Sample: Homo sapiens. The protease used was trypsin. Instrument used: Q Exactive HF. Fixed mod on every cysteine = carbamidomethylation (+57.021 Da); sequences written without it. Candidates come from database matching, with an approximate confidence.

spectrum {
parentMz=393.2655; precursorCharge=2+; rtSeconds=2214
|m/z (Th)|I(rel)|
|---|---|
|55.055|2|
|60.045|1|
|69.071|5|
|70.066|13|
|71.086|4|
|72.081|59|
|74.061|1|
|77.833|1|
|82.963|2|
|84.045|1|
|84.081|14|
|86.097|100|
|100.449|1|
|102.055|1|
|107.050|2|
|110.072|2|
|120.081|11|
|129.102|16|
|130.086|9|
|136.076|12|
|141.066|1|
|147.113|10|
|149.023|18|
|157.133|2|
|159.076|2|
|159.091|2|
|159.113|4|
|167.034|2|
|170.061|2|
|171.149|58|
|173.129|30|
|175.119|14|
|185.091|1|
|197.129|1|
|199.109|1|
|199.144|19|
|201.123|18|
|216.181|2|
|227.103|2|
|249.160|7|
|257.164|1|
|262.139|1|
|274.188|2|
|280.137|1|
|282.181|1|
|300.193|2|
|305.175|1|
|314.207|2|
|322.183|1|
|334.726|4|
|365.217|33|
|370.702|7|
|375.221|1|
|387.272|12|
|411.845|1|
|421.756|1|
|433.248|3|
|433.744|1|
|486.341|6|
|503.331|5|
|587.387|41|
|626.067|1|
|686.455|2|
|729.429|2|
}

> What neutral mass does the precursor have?
Multiplying (m/z − 1.00728) by 2 gives a neutral mass of 784.516 Da.

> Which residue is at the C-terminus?
R, that is, arginine.

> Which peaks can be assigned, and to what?
y1 = 175.12 | y2 = 274.19 | y3 = 387.27 | y4 = 486.34 | y5 = 587.39 | y6 = 686.46 | b2 = 199.14 | b3 = 300.19 | y2-NH3 = 257.16 | y6-H2O++ = 334.73 | b3-H2O = 282.18 | a2 = 171.15 | int. VT-CO = 173.13 | int. VT = 201.12 | int. TVL = 314.21 | imm V = 72.08 | imm T = 74.06 | imm L/I = 86.10

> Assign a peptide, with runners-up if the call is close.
{"VVTVLVR": 0.99}

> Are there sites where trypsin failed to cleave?
No.

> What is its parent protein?
Dopamine beta-hydroxylase (DBH, P09172), residues 420 to 426.